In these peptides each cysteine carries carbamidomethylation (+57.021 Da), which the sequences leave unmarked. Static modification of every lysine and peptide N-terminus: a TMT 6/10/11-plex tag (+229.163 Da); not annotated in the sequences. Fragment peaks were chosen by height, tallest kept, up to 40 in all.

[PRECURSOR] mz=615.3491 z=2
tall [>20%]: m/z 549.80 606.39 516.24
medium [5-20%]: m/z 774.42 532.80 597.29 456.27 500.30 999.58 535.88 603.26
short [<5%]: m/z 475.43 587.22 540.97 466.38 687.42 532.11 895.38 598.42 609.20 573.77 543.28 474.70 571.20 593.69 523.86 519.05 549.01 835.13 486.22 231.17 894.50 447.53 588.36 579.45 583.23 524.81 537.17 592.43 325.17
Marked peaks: y(2) (231.17); y(4) (456.27); y(5) (543.28); precursor-H2O^2 (606.39); b(4) (687.42); b(5) (774.42); b(7) (999.58)
Likeliest peptide: LSQESPQVL (0.55)

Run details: The sample comes from Rattus norvegicus. The sample: strain: Han Wistar (RjHan:WI); time: 12 weeks on diet; diet: CDAA and CSAA animals mixed in one TMT plex. Proteolytic enzyme: trypsin. Instrument and fragmentation method: Orbitrap Fusion Lumos, CID. Fragment tolerance: 0.5 m/z.